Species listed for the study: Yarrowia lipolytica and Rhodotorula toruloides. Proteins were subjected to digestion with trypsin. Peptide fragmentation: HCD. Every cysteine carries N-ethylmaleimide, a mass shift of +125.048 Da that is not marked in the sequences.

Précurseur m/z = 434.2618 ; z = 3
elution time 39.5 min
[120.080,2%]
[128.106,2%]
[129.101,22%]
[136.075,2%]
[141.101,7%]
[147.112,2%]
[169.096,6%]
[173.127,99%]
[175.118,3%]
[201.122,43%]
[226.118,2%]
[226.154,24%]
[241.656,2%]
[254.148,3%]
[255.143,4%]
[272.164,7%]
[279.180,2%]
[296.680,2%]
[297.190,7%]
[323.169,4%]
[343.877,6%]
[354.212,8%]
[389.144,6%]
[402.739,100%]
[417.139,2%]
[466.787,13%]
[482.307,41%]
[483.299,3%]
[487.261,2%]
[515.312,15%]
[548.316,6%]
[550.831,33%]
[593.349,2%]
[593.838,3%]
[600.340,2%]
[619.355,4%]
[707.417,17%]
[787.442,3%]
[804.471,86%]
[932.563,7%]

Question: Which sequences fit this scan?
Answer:
1) SLAPKPPQPLPR: 0.99

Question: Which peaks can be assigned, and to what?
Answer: 175.118 -> y1 +R; 482.307 -> y4 +PLP; 241.656 -> y4++; 707.417 -> y6 +PQ; 354.212 -> y6++; 804.471 -> y7 +P; 402.739 -> y7++; 932.563 -> y8 +K; 466.787 -> y8++; 343.877 -> y9+++ +P; 550.831 -> y10++ +A; 201.122 -> b2 +SL; 255.143 -> y2-NH3; 787.442 -> y7-NH3; 254.148 -> b3-H2O; 173.127 -> a2; 141.101 -> int AP-CO; 169.096 -> int AP; 226.118 -> int PQ; 226.154 -> int PK; 297.190 -> int APK; 323.169 -> int PPQ; 548.316 -> int PKPPQ